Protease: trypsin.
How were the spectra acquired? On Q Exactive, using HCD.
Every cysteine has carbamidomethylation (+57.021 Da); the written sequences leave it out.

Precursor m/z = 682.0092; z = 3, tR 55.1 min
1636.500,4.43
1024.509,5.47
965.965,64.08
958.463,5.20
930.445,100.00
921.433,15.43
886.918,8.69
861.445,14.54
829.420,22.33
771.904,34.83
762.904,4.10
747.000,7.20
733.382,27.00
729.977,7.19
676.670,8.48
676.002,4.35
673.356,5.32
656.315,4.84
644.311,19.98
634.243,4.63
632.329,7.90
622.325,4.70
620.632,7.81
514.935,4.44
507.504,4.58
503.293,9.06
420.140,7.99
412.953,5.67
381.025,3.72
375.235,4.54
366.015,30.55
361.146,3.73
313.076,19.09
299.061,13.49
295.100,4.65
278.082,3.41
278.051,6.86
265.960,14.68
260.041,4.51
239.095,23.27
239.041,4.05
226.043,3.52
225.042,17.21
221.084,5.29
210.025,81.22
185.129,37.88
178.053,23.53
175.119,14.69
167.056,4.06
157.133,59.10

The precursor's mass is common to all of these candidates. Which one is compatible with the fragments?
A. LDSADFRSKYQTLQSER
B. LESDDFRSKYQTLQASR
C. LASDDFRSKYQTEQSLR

Best fit: C

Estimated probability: 0.99
Ions assigned:
a2 157.133
y1 175.119
b2 185.129
y3 375.235
y4 503.293
y15^3+ 620.632
y5 632.329
y16^3+ 644.311
b11^2+ 656.315
parent-18^3+ 676.002
y6 733.382
y12-18^2+ 762.904
y12^2+ 771.904
y13^2+ 829.420
y7 861.445
y14^2+ 886.918
y15-18^2+ 921.433
y15^2+ 930.445
y16^2+ 965.965
y8 1024.509